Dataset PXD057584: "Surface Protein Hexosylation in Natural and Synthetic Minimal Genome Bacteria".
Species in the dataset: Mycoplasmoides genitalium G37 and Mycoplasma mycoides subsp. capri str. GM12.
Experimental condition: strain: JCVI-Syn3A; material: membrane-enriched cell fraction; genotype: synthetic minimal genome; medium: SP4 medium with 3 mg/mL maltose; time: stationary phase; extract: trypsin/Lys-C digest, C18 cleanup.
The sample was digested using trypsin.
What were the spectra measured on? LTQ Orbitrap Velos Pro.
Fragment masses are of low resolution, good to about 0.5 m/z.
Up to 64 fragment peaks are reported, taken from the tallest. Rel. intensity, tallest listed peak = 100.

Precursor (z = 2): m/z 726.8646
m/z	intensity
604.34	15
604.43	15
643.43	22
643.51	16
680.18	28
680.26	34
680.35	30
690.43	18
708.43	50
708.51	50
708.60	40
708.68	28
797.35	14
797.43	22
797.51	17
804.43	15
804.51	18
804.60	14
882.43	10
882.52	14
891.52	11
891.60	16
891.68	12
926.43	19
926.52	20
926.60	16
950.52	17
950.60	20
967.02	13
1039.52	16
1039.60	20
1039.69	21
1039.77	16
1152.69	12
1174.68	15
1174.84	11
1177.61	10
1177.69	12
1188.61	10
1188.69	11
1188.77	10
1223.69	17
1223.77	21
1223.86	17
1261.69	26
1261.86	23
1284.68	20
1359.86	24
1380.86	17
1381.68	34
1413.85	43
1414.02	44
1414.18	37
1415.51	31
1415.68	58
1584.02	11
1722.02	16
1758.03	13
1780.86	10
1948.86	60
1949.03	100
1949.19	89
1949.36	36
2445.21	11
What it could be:
1. TQALLEASTDEFK: 90%
Modified residues: none; Calculated monoisotopic mass: 1451.7144 Da; Explained intensity: 6%; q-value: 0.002; Source protein: Serine hydroxymethyltransferase (glyA, Q6MS85)
Fragment assignments: {"797.43": "y7", "926.52": "y8", "1039.69": "y9", "1152.69": "y10", "1223.77": "y11"}